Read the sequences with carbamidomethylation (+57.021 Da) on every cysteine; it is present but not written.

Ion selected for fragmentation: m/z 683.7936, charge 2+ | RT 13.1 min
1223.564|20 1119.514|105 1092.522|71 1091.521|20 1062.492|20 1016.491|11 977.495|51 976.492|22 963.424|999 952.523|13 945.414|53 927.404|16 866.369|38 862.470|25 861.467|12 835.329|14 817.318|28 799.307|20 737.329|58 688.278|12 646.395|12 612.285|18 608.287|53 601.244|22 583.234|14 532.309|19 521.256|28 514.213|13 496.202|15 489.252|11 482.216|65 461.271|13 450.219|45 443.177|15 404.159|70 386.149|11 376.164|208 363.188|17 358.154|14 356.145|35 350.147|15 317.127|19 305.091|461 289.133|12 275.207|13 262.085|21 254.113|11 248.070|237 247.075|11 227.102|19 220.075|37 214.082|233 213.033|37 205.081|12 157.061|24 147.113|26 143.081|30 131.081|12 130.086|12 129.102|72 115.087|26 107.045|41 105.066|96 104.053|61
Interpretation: SCGVPEESASSEK
Match confidence: 99%
PTMs: only the fixed ones
Theoretical neutral mass: 1365.5718 Da
Precursor error: +0.6 ppm
Matched intensity: 71%
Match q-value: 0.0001
Taxon: Homo sapiens
Measured neutral mass: 1365.573 Da
Residues whose order the peaks leave open: S1-C2, S11-E12
Assigned peaks:
- 147.113: y1 +K
- 363.188: y3 +SE
- 450.219: y4 +S
- 521.256: y5 +A
- 608.287: y6 +S
- 737.329: y7 +E
- 866.369: y8 +E
- 963.424: y9 +P
- 482.216: y9^2
- 1062.492: y10 +V
- 1119.514: y11 +G
- 248.070: b2 +SC
- 305.091: b3 +G
- 404.159: b4 +V
- 129.102: y1-18
- 130.086: y1-17
- 945.414: y9-18
- 386.149: b4-18
- 220.075: a2
- 376.164: a4
- 227.102: internal PE
- 317.127: internal CGV
- 356.145: internal PEE
- 443.177: internal PEES
- 514.213: internal PEESA
- 601.244: internal PEESAS

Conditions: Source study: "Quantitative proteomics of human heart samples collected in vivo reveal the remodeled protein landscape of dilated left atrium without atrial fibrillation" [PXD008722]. The sample derives from Homo sapiens. The digesting enzyme was trypsin. How were the spectra acquired? On Q Exactive, using HCD.